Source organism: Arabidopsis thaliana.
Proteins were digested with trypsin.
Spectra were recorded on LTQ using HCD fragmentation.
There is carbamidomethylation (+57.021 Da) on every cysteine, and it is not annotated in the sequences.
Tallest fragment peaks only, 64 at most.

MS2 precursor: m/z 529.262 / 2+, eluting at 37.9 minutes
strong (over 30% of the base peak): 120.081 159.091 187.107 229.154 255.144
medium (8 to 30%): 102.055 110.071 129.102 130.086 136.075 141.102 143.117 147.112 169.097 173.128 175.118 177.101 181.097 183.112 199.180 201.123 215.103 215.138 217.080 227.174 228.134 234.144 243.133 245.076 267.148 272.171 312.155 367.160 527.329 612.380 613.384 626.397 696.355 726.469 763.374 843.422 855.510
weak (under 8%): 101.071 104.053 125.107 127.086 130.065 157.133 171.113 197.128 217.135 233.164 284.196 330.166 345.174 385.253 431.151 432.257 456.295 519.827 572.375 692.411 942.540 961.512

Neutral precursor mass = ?
Neutral mass = 2 × (m/z − 1.00728) = 1056.509 Da.

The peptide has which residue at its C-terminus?
Lysine (K).

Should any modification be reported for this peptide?
Negative.

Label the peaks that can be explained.
y(1)	147.112
y(2)	234.144
y(6)	696.355
y(7)	843.422
b(2)	215.103
y(1)-H2O	129.102
y(1)-NH3	130.086
y(3)-H2O	345.174
a(2)	187.107
internal IES-H2O	312.155
internal IES	330.166
Imm-E	102.055
Imm-F	120.081
Imm-Y	136.075

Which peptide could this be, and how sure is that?
  DVFGYIESK: 0.98

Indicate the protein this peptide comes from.
THO complex subunit 1 (THO1, Q93VM9), residues 123 to 131; it is shared, with other genes numbering 3.